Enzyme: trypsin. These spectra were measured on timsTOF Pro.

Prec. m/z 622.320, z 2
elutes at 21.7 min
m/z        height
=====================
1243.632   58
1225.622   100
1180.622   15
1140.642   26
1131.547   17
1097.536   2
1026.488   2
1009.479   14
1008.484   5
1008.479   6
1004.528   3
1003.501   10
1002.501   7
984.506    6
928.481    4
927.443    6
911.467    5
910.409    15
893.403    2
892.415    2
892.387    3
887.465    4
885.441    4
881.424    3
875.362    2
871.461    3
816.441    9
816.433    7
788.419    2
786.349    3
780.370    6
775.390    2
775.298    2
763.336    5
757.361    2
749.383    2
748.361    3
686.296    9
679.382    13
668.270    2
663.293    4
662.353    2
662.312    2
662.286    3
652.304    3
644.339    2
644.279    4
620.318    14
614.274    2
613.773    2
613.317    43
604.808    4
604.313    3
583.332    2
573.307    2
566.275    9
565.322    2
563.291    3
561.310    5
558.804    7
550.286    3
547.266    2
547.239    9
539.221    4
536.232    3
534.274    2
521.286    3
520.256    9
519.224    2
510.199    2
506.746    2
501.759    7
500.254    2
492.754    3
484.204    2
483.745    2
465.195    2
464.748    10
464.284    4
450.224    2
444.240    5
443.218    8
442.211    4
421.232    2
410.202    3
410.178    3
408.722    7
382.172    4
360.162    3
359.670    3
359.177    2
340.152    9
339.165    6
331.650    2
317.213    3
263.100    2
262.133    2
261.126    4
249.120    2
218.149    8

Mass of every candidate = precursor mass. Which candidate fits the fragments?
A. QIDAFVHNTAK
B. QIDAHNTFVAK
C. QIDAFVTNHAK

B - QIDAHNTFVAK.

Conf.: 90%
Annotation: 218.149 = y2, 317.213 = y3, 331.650 = b6-NH3++, 339.165 = b3-H2O, 340.152 = b3-NH3, 382.172 = b7-NH3++, 408.722 = y7++, 410.202 = b4-H2O, 444.240 = y8++, 464.284 = y4, 492.754 = y9-H2O++, 501.759 = y9++, 547.266 = b5-H2O, 613.317 = parent-H2O++, 662.286 = b6-NH3, 662.353 = y6-NH3, 679.382 = y6, 763.336 = b7-NH3, 780.370 = b7, 816.433 = y7, 887.465 = y8, 910.409 = b8-NH3, 927.443 = b8, 984.506 = y9-H2O, 1002.501 = y9, 1008.484 = b9-H2O, 1009.479 = b9-NH3, 1026.488 = b9, 1097.536 = b10